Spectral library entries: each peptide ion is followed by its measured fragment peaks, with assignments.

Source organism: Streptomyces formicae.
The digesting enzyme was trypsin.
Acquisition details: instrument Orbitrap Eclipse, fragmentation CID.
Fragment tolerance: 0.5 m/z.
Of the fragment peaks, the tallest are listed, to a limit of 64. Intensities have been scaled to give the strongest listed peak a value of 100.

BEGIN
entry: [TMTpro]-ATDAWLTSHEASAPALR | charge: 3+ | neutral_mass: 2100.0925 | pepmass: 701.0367
   Product m/z  rel. int. (%)            ion
         425.4             11
         451.2             16
         456.3             16             y4
         476.3             13           y9++
         523.2             11
         570.7             10
         573.3             11
         582.3             13
         592.4             23             b3
         593.3             11        b3 iso1
         601.9            100
         602.4             18
         614.4             19             y6
         627.5             10
         635.3             13
         635.8             14
         659.3             58
         663.3             22             b4
         665.7             15
         666.3             23
         666.6             13
         673.5             28
         674.3             11
         674.8             18
         675.3             28
         676.4             11
         679.9             11
         680.4             13
         680.8             11
         681.2              9
         683.4             65
         683.9             16
         685.4             42             y7
         686.5             32
         689.7             28
         692.4             20
         709.0             11          b10++
         709.5             10
         737.3             76
         738.4             18
         744.3             11          b11++
         744.8             13
         755.5             10          y14++
         755.9             12
         788.2             14          b12++
         814.6             63 y8 or b13-H2O++
         815.5             25
         823.9             10          b13++
         848.5              9
         849.4             33             b5
         850.5             12        b5 iso1
         900.4             23
         939.5             20
         951.5             20             y9
         952.4             14        y9 iso1
         962.4             20
         963.5             15
         971.5             17
         971.9             12
         972.5             13
         973.0             16
         973.5             13
         974.0             32
        1140.5             15
END
Conf.: 99%

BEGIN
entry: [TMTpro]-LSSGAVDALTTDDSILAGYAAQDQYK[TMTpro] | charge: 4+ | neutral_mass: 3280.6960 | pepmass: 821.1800
   Product m/z  rel. int. (%)            ion
         451.3             87             y1
         452.3             25        y1 iso1
         503.2             56
         503.8             35
         559.8             45
         560.3             30
         601.3             16
         610.3             29
         610.8             35
         611.5             16
         614.4             66             y2
         615.4             30        y2 iso1
         646.4             15
         651.9             36
         652.6             52
         674.3             49
         675.0            100
         709.8             26
         710.4             51
         720.4             31             b5
         721.3             17        b5 iso1
         742.5             21             y3
         766.8             41
         767.4             26
         857.5             32             y4
         858.4             22        y4 iso1
         866.9             32 y13++ or b15-H2O++
         867.4             48
         867.9             17
         924.4             20
         932.4             31
         933.0             77          b16++
         933.4             30
         938.8             20
         939.2             28
         944.8             20
         945.3             59
         968.0             43          b17++
         968.5             75
         969.0             54
         969.6             18
         981.5             24
         982.0             46          y15++
         982.4             29
         997.0             17
        1005.4             22             b8
        1006.5             15        b8 iso1
        1031.9             27
        1032.5             63          y16++
        1032.9             55
        1033.5             16
        1078.5             18
        1079.0             16
        1082.5             36
        1083.0             89          y17++
        1083.4             66
        1084.0             27
        1114.1             29          b20++
        1114.6             15
        1118.6             23             b9
        1119.6             22
        1139.5             30          y18++
        1140.1             21
        1149.6             17          b21++
END
Conf.: 99%